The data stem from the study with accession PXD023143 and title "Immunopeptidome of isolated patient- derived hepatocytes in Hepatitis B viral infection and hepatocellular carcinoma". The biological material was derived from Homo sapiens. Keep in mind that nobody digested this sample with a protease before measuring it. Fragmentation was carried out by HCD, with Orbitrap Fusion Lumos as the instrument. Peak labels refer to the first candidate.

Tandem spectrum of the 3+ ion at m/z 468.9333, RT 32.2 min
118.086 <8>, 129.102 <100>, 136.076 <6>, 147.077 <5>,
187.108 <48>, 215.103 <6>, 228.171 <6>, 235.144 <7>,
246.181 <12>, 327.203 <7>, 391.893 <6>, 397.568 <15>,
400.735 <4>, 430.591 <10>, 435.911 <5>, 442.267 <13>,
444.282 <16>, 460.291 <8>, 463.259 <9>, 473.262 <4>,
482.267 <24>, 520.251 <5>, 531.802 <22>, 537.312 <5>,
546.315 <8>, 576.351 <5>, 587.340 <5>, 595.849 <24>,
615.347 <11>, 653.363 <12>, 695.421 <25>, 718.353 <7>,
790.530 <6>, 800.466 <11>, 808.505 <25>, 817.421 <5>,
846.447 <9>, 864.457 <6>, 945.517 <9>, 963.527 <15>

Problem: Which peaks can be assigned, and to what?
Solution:
118.086,y1
246.181,y2
444.282,y4
615.347,y6
800.466,y8
400.735,y8^2
963.527,y9
482.267,y9^2
531.802,y10^2
595.849,y11^2
397.568,y11^3
430.591,y12^3
215.103,b2
442.267,b4
228.171,y2-H2O
945.517,y9-H2O
473.262,y9-H2O^2
587.340,y11-NH3^2
187.108,a2
463.259,precursor-NH3^3
327.203,internal PTK
136.076,imm(Y)

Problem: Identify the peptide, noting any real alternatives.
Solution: DVKVYGKGNPTKV (0.99)